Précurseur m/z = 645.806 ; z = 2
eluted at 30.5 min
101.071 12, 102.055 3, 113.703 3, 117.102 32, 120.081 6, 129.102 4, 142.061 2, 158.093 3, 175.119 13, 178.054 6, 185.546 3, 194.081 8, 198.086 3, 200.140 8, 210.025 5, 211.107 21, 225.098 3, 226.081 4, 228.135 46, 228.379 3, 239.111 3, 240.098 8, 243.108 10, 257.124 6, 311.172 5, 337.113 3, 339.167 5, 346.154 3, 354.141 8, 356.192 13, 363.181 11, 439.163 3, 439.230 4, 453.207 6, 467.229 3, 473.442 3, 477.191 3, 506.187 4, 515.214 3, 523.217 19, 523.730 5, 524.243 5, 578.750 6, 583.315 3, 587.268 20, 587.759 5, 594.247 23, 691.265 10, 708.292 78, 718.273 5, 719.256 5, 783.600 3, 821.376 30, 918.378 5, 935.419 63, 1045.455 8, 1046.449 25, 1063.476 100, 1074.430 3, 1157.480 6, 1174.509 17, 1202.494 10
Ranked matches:
#1 VQQNINAC[Carbamidomethyl]GMR (99%)
Molecular formula: C50H87N19O17S2; Calculated monoisotopic mass: 1289.5969 Da; Intensity explained: 70%; Bond coverage: 7 of 10; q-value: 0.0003; Observed mass: 1289.597 Da; Residues the ladder does not order: V1-Q2, A7-C8, G9-M10
Assignments: 101.071 -> immonium Q | 158.093 -> y1-17 | 175.119 -> y1 | 200.140 -> a2 | 211.107 -> b2-17 | 228.135 -> b2 | 243.108 -> int QN | 257.124 -> int QQ | 339.167 -> b3-17 | 346.154 -> y3-17 | 356.192 -> b3 | 363.181 -> y3 | 453.207 -> b4-17 | 506.187 -> y4-17 | 523.730 -> y9-17^2 | 583.315 -> b5 | 587.759 -> y10-17^2 | 594.247 -> y5 | 691.265 -> y6-17 | 708.292 -> y6 | 821.376 -> y7 | 935.419 -> y8 | 1046.449 -> y9-17 | 1063.476 -> y9 | 1174.509 -> y10-17

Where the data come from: Peptides were generated by digestion with trypsin. The peptide ions were fragmented by HCD; the mass spectrometer was Q Exactive.